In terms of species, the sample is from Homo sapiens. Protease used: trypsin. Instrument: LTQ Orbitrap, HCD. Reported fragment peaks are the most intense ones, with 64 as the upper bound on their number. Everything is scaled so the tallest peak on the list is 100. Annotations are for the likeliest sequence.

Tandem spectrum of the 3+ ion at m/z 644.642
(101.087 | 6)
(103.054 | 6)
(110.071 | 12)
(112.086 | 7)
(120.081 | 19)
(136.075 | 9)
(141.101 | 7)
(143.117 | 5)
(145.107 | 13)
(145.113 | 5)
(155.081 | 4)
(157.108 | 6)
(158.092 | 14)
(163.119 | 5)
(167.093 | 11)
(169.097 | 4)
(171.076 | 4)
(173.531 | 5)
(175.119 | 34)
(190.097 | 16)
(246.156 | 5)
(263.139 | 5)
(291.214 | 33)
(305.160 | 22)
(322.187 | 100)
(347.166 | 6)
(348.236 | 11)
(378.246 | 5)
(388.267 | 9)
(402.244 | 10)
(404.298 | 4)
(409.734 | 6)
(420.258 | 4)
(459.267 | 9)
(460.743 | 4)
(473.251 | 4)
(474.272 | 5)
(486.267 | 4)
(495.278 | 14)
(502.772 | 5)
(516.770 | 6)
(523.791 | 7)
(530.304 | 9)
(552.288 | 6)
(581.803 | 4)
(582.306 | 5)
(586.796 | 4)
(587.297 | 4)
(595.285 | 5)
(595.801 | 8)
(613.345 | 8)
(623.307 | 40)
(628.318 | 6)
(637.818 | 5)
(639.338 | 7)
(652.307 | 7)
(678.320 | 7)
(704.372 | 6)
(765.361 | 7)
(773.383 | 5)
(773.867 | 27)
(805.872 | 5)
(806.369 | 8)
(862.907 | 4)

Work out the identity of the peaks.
[(175.119, "y1"), (322.187, "y2"), (595.285, "y5"), (474.272, "b3"), (473.251, "b7++"), (516.770, "b8++"), (552.288, "b9++"), (595.801, "b10++"), (805.872, "b14++"), (157.108, "y1-H2O"), (158.092, "y1-NH3"), (305.160, "y2-NH3"), (678.320, "y6-CH4SO"), (613.345, "b4-NH3"), (586.796, "b10-H2O++"), (587.297, "b10-NH3++"), (623.307, "precursor-CH4SO+++"), (112.086, "immonium R-NH3"), (120.081, "immonium F"), (806.369, "b14++ 13C")]

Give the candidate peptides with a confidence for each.
1) [iTRAQ4plex]-SLERPMSSASM[Oxidation]ASDFR	99%

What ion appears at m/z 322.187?
Ion y2 is the peak at m/z 322.187: the last 2 residues (FR), charge 1+.

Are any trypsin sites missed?
Zero.

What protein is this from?
Sorbin and SH3 domain-containing protein 2 (SORBS2, O94875), residues 239 to 254.

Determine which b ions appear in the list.
b3, b7, b8, b9, b10 and b14.